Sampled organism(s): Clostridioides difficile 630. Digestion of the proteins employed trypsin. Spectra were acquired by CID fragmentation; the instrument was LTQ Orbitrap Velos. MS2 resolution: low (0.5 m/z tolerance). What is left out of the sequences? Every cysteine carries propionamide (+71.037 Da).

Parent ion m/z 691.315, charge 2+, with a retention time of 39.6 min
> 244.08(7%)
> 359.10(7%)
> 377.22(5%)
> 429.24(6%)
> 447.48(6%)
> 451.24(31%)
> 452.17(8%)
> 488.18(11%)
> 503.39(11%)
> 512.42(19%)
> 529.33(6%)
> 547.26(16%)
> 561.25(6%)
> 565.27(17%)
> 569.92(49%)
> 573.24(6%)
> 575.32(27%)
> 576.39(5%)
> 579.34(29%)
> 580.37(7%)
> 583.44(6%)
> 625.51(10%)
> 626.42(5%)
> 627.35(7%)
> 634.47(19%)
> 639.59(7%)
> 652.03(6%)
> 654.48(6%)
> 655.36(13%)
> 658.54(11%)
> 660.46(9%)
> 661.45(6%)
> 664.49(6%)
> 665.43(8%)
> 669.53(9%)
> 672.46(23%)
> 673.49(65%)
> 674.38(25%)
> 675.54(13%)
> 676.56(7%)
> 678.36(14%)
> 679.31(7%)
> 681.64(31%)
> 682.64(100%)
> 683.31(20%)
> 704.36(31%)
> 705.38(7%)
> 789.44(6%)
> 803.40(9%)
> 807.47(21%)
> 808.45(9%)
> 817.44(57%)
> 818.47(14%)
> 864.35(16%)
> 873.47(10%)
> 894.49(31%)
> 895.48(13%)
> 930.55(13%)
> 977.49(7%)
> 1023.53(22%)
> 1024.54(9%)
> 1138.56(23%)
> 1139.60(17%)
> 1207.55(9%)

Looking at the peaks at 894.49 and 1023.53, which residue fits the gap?
Taking the difference yields 129.04, in agreement with glutamate (E), residue mass 129.04.

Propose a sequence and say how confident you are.
1. NEDESDIKFER, probability 0.99

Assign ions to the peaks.
244.08 -> b2, 359.10 -> b3, 451.24 -> y3, 452.17 -> y3 iso1, 488.18 -> b4, 503.39 -> y8-H2O++, 512.42 -> y8++, 547.26 -> a5, 569.92 -> y9++, 575.32 -> b5, 576.39 -> b5 iso1, 579.34 -> y4, 580.37 -> y4 iso1, 634.47 -> y10++, 682.64 -> precursor-H2O++, 789.44 -> y6-H2O, 803.40 -> b7, 807.47 -> y6, 808.45 -> y6 iso1, 894.49 -> y7, 895.48 -> y7 iso1, 1023.53 -> y8, 1024.54 -> y8 iso1, 1138.56 -> y9, 1139.60 -> y9 iso1, 1207.55 -> b10

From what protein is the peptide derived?
Anaerobic ribonucleoside triphosphate reductase (nrdD, Q18CJ6), residues 743 to 753.

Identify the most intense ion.
m/z 682.64 represents precursor-H2O++, namely the whole peptide after loss of water.

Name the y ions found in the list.
y3, y4, y6, y7, y8, y9 and y10.